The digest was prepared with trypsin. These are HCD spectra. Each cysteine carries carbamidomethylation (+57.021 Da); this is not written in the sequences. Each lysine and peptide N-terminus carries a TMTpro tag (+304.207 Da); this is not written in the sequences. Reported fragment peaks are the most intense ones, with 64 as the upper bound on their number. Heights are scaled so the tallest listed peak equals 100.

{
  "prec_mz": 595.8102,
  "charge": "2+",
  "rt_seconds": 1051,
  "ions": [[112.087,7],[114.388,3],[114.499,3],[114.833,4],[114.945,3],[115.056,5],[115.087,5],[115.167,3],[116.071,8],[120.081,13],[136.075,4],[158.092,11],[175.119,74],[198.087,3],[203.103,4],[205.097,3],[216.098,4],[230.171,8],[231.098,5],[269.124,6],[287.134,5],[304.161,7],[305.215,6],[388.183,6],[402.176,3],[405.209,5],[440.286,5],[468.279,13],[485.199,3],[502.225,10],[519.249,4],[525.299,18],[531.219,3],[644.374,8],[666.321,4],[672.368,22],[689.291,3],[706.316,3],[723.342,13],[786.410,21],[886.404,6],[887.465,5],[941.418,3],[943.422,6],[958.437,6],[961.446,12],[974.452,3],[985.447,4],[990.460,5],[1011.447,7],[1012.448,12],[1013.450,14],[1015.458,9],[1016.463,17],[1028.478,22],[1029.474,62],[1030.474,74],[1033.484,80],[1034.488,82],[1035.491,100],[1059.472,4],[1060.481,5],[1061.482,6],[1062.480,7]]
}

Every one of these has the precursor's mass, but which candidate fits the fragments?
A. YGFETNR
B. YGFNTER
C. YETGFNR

It's B: YGFNTER. Matches among the b and y ions: 7 for A, 11 for B and 3 for C.

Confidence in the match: high
What each peak is:
112.087  imm. R-NH3
120.081  imm. F
136.075  imm. Y
158.092  y1-NH3
175.119  y1
287.134  y2-NH3
304.161  y2
305.215  cleaved tag
388.183  y3-NH3
405.209  y3
440.286  a1
468.279  b1
502.225  y4-NH3
519.249  y4
525.299  b2
644.374  a3
666.321  y5
672.368  b3
706.316  y6-NH3
723.342  y6
786.410  b4
887.465  b5